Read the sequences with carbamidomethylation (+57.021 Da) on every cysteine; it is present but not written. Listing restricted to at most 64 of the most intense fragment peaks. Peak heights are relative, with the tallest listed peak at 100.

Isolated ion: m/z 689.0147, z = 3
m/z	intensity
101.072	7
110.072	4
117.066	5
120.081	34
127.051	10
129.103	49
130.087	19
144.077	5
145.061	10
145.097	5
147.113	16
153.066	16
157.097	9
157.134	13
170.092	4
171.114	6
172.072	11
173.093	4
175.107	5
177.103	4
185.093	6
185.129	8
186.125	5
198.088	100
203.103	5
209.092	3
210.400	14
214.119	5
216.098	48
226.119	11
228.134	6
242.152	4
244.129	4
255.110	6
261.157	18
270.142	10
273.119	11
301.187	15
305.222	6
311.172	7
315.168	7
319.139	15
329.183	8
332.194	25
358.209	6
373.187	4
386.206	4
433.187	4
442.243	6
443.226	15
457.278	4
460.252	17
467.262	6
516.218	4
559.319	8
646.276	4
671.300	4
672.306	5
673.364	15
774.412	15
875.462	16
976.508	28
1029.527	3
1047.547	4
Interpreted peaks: y1 at 147.11, y2 at 261.16, y3 at 332.19, y4 at 460.25, y5 at 559.32, y6 at 673.36, y7 at 774.41, y8 at 875.46, y9 at 976.51, y10 at 1047.55, b2 at 145.06, b3 at 216.10, b4 at 329.18, b5 at 386.21, y1-H2O at 129.10, y1-NH3 at 130.09, y2-NH3 at 244.13, y3-NH3 at 315.17, y4-H2O at 442.24, y4-NH3 at 443.23, y10-H2O at 1029.53, b2-H2O at 127.05, b3-H2O at 198.09, b4-H2O at 311.17, b6-H2O at 467.26, a2 at 117.07, a4 at 301.19, a5 at 358.21, int(NG-CO) at 144.08, int(TA-CO) at 145.10, int(GV) at 157.10, int(AL-CO) at 157.13, int(LG) at 171.11, int(NG) at 172.07, int(TA) at 173.09, int(TT-CO) at 175.11, int(TT-H2O) at 185.09, int(AL) at 185.13, int(VN-CO) at 186.13, int(TT) at 203.10, int(VN) at 214.12, int(VQ) at 228.13, int(ALG) at 242.15, int(NGF) at 319.14, int(NGFN) at 433.19, immonium Q at 101.07, immonium F at 120.08
Rank 1: GSALGVNGFNTATTTNVQANK (firm)
Modifications: none
Theoretical neutral mass: 2064.0236 Da
Share of listed intensity explained: 85%
Backbone bonds with an ion: 14 of 20
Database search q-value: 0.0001
Taxon: Cupriavidus necator
Precursor neutral mass: 2064.022 Da
Stretches of unproven order: G1-S2, V6-T11

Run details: The sample was prepared from Cupriavidus necator H16. Sample details: strain: Re2058/pCB113 (derived from H16); material: promoter pull-down eluate from crude protein extract; medium: mineral salts medium with canola oil and urea; treatment: promoter DNA pull-down. Digestion: trypsin. The spectra were recorded on Q Exactive HF. These are deconvoluted peaks, so an ion of higher charge, the precursor included, can appear at its 1+ m/z.